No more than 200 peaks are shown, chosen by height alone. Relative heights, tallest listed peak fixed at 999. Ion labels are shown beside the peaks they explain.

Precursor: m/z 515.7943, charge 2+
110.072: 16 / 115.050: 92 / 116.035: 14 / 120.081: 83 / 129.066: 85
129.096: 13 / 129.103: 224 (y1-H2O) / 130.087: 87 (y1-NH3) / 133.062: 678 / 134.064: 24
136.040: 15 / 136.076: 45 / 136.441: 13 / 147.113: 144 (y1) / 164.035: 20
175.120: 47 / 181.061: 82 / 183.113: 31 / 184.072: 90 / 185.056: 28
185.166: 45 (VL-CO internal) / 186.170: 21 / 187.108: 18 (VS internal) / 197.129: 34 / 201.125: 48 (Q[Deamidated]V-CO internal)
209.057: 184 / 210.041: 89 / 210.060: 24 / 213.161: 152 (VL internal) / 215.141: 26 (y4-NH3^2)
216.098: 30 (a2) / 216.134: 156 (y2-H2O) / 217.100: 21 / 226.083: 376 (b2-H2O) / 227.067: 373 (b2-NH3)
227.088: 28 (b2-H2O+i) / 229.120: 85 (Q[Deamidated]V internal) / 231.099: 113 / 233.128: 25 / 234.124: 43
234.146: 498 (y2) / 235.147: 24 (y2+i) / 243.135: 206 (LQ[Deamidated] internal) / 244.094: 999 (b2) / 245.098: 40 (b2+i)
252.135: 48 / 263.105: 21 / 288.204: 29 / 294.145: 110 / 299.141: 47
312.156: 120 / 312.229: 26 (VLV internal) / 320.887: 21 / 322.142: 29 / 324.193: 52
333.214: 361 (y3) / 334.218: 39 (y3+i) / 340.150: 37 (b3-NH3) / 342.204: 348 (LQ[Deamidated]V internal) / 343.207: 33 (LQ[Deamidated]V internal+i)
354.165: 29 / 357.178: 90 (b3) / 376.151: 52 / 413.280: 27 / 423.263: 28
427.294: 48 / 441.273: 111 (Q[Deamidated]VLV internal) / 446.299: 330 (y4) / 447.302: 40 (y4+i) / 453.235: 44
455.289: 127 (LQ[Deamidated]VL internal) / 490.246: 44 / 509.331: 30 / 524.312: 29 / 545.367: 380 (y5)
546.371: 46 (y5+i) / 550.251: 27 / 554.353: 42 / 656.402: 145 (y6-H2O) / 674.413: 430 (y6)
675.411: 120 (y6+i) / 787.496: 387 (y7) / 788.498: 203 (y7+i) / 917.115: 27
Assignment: DQLQ[Deamidated]VLVSK (very high, 99%)
Mods: deamidation on Q4; Chemical formula: C45H79N11O16; Calculated mass: 1029.5706 Da; Bonds covered: 7 of 8; Observed mass: 1029.574 Da

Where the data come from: organism=Homo sapiens. Proteolytic enzyme: trypsin. These are HCD spectra.